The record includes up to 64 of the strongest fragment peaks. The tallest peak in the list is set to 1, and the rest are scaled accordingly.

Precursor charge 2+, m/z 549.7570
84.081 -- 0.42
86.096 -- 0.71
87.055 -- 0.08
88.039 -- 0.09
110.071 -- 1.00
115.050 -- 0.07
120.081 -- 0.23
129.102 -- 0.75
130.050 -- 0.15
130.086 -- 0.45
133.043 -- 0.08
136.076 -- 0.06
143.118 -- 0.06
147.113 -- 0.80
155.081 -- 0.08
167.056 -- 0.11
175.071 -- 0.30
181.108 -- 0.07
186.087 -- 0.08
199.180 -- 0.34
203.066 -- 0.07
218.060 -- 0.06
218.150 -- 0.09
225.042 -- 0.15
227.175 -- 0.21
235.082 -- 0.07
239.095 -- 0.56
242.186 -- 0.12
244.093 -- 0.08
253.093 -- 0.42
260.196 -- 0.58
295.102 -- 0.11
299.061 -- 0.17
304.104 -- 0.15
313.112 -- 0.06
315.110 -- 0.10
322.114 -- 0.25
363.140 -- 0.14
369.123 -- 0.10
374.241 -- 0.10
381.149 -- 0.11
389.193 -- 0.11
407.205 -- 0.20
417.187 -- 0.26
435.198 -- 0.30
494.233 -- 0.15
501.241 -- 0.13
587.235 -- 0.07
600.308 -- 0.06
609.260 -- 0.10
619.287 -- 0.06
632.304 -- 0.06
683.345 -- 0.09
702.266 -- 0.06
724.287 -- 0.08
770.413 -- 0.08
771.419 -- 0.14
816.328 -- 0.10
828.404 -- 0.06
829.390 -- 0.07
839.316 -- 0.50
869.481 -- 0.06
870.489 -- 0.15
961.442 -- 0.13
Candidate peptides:
1. HN(deam)QLDDDIK (confidence 0.99)
Precursor error: +0.5 ppm
Intensity explained: 54%
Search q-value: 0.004
Order not shown by the fragments: none
Peak assignments:
- 84.081: Imm-K-NH3
- 86.096: Imm-L/I
- 88.039: Imm-D
- 110.071: Imm-H
- 129.102: y1-H2O
- 130.086: y1-NH3
- 147.113: y1
- 235.082: b2-H2O
- 242.186: y2-H2O
- 244.093: internal N(deam)Q
- 253.093: b2
- 260.196: y2
- 363.140: b3-H2O
- 381.149: b3
- 494.233: b4
- 609.260: b5
- 724.287: b6
- 828.404: y7-H2O
- 829.390: y7-NH3
- 839.316: b7
- 961.442: y8

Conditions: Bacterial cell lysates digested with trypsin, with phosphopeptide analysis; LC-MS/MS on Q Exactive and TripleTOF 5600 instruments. Recorded for this sample: organism: Helicobacter pylori. Proteins were digested with trypsin.